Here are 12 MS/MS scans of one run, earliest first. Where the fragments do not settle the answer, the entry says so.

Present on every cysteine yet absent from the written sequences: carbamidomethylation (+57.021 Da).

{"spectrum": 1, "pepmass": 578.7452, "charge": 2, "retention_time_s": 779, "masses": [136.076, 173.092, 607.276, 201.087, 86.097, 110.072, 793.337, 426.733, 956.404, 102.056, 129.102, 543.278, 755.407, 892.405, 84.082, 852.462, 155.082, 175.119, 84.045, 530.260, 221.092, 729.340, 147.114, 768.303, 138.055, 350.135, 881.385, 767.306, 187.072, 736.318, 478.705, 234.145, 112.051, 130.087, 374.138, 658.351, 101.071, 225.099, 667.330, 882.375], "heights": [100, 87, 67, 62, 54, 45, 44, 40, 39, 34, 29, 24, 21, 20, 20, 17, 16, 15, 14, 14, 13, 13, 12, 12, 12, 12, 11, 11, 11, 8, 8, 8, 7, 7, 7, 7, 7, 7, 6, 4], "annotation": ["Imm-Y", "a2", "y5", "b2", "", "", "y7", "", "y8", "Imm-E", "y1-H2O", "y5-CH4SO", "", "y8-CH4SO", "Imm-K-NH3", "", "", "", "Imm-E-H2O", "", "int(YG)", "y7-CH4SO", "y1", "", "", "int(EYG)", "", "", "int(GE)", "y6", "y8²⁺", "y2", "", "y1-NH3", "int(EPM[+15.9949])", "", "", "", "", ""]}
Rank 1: AEYGEPM[+15.9949]ESK
ID confidence: near certain, 99%
Other candidates: none close
Chemical formula: C48H73N11O20S | Precursor error: +0.4 ppm | Organism: Photorhabdus laumondii

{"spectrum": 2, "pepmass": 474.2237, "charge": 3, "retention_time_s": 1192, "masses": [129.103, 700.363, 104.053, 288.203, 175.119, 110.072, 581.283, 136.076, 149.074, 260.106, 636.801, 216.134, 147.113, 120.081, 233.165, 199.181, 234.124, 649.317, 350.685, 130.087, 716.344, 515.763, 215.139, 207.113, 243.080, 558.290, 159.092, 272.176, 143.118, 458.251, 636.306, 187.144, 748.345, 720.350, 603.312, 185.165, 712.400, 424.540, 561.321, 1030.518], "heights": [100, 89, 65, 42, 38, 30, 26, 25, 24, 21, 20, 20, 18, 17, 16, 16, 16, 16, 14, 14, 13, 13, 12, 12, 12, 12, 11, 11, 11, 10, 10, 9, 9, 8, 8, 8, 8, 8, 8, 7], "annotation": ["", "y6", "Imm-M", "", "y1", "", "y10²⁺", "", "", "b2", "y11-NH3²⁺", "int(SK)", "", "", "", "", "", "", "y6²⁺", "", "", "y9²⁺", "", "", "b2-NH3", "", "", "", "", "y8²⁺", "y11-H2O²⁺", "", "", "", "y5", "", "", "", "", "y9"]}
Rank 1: MQMDSKPEALDR
ID confidence: near certain, 99%
Other candidates: none close
Chemical formula: C57H97N17O21S2 | Precursor error: +0.4 ppm | Organism: Photorhabdus laumondii

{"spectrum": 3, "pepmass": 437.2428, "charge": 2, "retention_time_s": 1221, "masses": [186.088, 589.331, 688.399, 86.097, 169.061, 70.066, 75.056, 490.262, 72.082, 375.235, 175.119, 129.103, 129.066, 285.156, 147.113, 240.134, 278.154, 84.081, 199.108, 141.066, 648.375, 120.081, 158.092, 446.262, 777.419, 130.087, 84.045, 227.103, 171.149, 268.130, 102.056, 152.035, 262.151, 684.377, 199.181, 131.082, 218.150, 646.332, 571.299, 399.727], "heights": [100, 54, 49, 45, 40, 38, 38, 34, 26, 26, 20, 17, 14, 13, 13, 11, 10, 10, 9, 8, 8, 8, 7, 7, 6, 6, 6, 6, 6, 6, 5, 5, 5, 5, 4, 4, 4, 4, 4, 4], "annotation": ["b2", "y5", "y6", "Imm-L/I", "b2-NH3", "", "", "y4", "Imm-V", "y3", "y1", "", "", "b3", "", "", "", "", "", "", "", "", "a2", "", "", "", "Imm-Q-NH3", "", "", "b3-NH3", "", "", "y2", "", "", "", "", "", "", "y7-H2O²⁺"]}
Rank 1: GQVVDLSR
ID confidence: near certain, 99%
Other candidates: none close
Chemical formula: C36H64N12O13 | Precursor error: -0.6 ppm | Organism: Photorhabdus laumondii

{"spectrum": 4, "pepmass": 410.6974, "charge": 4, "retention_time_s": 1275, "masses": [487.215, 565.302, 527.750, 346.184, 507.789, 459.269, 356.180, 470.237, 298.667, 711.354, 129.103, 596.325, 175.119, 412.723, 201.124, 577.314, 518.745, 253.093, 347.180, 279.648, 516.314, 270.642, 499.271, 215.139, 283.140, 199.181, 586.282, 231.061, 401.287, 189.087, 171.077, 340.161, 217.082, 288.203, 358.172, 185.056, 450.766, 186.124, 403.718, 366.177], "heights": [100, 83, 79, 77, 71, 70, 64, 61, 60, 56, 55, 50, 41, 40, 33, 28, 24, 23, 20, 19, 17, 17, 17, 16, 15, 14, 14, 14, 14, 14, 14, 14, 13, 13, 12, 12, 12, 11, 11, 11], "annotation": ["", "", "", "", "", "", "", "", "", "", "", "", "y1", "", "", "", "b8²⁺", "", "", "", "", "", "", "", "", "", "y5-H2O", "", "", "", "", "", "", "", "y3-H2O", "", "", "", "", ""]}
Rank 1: WIEQHMNPDLSNR
ID confidence: toss-up, 60%
Other candidates: MRAGEFDEGKACLR (long shot, 10%)
The fragments do not clearly separate these candidates.

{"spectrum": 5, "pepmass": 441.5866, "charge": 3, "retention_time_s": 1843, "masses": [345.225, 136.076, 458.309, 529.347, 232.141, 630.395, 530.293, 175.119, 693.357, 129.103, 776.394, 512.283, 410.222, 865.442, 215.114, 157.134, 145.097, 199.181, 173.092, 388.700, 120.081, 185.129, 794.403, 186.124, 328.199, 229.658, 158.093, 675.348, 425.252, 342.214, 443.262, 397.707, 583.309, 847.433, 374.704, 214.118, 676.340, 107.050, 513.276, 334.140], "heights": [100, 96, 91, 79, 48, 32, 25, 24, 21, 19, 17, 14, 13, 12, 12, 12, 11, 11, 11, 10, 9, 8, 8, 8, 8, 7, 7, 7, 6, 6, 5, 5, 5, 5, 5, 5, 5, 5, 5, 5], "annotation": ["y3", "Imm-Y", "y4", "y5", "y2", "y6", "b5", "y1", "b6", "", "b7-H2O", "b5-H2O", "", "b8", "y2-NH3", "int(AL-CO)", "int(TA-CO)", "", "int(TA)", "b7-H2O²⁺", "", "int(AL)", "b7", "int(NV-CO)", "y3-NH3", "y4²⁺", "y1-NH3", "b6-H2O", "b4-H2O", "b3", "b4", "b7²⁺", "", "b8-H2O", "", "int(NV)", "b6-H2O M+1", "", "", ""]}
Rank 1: KNVTSYTALIGR
ID confidence: near certain, 99%
Other candidates: none close
Chemical formula: C58H99N17O18 | Precursor error: +1.9 ppm | Organism: Photorhabdus laumondii

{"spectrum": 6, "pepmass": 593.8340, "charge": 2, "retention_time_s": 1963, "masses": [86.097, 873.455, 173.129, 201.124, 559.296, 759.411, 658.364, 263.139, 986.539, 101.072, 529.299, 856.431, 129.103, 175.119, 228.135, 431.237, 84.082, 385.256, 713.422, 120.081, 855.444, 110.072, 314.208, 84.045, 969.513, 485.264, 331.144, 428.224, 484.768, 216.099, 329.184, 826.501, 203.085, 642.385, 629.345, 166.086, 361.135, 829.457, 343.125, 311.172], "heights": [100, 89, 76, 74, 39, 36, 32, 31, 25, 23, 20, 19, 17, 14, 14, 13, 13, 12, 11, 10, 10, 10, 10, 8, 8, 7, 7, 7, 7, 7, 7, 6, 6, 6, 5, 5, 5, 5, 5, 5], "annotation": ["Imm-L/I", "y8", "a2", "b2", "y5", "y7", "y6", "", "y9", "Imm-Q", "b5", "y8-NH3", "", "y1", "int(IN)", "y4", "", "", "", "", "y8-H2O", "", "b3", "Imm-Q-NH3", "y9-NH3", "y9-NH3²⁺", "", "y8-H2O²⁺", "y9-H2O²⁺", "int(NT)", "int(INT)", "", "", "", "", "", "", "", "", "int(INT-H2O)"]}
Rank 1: SLINTVQNAAR
ID confidence: near certain, 99%
Other candidates: none close
Chemical formula: C49H87N17O17 | Precursor error: +5.8 ppm | Organism: Photorhabdus laumondii

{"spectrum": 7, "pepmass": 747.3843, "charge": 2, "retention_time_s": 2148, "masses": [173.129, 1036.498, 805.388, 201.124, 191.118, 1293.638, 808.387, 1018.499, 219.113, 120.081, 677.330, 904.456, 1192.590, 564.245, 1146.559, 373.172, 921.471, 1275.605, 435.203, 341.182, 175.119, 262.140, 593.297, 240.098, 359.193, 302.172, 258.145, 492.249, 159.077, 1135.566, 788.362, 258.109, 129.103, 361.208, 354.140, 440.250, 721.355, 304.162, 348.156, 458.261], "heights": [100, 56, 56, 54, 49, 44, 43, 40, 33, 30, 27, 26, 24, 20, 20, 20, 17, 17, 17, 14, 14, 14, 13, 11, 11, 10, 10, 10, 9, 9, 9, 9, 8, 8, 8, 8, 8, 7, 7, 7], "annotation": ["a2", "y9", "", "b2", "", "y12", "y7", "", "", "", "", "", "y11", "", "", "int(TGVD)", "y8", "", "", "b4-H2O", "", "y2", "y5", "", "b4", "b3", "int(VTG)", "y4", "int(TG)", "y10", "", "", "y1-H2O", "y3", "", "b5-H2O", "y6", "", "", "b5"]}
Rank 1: TVTGVDISQTMVDK
ID confidence: very likely, 90%
Other candidates: none close
Chemical formula: C62H108N16O24S | Precursor error: +6.5 ppm | Organism: Photorhabdus laumondii
Likely interfering peptide: AFEQNVQLEMER, charge 2, m/z 747.36; its peaks: y1 175.119, b2 219.113, y2 304.162, b3 348.156, y3 435.203, y4 564.245, y5 677.330, y6 805.388, y7 904.456, y8 1018.499, y9 1146.559, y10 1275.605

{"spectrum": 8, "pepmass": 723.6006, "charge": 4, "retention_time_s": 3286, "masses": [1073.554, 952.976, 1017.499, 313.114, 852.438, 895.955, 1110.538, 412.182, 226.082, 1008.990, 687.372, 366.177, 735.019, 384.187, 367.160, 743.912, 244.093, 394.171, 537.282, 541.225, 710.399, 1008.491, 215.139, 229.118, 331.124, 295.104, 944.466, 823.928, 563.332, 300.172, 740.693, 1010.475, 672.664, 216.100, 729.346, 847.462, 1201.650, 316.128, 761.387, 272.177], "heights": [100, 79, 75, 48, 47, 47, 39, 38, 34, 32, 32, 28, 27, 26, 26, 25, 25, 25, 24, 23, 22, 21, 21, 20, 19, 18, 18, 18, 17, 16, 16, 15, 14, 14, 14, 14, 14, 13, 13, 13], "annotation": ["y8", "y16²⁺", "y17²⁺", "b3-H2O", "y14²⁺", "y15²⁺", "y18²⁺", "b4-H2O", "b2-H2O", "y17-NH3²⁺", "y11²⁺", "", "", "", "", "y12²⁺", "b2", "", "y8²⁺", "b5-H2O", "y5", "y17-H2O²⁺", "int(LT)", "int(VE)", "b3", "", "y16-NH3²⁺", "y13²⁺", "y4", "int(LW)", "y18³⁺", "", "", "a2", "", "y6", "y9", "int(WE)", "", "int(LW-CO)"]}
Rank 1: ENSVELWENSGCLTAKPEHFFLQR
ID confidence: near certain, 99%
Other candidates: none close
Chemical formula: C128H191N35O40S | Precursor error: +0.9 ppm | Organism: Photorhabdus laumondii

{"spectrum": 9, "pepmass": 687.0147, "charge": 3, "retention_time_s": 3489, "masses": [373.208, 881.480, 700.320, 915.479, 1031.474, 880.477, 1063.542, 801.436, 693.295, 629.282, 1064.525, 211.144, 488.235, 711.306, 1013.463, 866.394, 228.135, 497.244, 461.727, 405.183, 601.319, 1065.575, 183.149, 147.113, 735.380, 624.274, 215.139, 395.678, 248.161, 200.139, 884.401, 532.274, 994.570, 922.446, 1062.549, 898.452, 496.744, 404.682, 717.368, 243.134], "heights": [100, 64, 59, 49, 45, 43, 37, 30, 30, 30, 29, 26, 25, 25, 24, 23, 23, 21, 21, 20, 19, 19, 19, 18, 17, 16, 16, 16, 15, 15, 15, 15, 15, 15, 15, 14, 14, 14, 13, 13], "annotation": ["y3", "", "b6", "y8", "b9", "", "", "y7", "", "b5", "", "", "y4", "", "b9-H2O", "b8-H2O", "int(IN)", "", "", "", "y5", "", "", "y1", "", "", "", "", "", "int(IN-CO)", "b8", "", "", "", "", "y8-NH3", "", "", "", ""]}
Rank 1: AWYHAAPSFINLSIDPEK
ID confidence: near certain, 99%
Other candidates: none close
Chemical formula: C97H139N23O27 | Precursor error: +0.6 ppm | Organism: Photorhabdus laumondii

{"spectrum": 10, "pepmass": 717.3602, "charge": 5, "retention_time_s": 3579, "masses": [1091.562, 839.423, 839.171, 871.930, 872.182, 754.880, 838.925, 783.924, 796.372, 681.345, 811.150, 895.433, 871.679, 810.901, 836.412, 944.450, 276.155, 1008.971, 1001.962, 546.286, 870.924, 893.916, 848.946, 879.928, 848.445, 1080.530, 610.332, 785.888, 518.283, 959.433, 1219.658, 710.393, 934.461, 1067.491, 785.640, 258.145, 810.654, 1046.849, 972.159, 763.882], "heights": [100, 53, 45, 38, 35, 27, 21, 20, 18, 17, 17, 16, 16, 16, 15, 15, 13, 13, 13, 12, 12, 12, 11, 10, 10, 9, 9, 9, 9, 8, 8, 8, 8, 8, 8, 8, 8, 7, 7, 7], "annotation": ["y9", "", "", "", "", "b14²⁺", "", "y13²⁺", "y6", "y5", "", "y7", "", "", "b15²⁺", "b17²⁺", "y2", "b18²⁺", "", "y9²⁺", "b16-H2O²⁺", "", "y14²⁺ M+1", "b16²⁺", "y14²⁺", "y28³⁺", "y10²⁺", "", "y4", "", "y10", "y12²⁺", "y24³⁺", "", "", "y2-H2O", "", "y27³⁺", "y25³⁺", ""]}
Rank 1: VMITSHLGRPTEGEYSEEFSLKPVVDYLEEK
ID confidence: near certain, 99%
Other candidates: none close
Chemical formula: C160H248N38O53S | Precursor error: +1.3 ppm | Organism: Photorhabdus laumondii

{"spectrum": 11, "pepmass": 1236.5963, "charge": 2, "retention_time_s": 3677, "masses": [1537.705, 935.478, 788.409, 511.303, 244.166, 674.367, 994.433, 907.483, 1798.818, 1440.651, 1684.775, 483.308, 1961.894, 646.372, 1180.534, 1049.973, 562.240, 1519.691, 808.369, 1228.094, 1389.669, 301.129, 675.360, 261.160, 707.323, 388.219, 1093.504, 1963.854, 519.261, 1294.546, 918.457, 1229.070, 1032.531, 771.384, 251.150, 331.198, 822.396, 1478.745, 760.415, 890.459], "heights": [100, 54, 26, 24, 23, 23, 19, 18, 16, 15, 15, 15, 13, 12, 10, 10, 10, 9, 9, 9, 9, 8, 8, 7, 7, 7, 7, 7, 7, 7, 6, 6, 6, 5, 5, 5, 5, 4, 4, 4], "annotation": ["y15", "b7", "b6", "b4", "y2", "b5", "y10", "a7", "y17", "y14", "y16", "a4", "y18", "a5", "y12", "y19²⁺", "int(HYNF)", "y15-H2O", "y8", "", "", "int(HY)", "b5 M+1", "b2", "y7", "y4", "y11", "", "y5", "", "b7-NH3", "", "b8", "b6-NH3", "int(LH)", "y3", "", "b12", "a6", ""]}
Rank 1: FLLHYNFPPYSVGETGMMGSPK
ID confidence: near certain, 99%
Other candidates: none close
Chemical formula: C115H166N26O31S2 | Precursor error: +5.1 ppm | Organism: Photorhabdus laumondii

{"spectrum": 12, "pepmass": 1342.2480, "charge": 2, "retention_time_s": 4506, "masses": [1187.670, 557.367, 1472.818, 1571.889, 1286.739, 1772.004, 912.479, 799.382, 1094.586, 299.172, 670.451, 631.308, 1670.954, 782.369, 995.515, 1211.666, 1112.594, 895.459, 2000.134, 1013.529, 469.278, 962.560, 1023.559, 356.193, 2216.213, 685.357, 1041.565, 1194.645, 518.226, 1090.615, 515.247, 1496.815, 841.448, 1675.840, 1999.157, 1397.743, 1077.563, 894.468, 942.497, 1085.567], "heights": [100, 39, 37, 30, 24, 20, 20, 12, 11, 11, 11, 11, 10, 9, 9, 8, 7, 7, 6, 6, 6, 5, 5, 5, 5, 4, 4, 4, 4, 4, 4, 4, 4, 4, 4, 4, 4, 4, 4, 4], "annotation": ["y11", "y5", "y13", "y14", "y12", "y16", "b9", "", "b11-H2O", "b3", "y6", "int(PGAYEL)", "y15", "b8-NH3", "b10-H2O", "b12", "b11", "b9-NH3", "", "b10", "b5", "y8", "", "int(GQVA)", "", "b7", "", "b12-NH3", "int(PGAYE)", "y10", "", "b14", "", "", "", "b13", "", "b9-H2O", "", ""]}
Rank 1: IGQVASENITVVWVPGAYELPLTVK
ID confidence: very likely, 90%
Other candidates: none close
Chemical formula: C125H199N29O36 | Precursor error: +6.8 ppm | Organism: Photorhabdus laumondii

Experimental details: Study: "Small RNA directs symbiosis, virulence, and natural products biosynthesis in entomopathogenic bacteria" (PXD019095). The sample was sourced from Photorhabdus laumondii. Cleavage enzyme: trypsin. The instrument used was Q Exactive.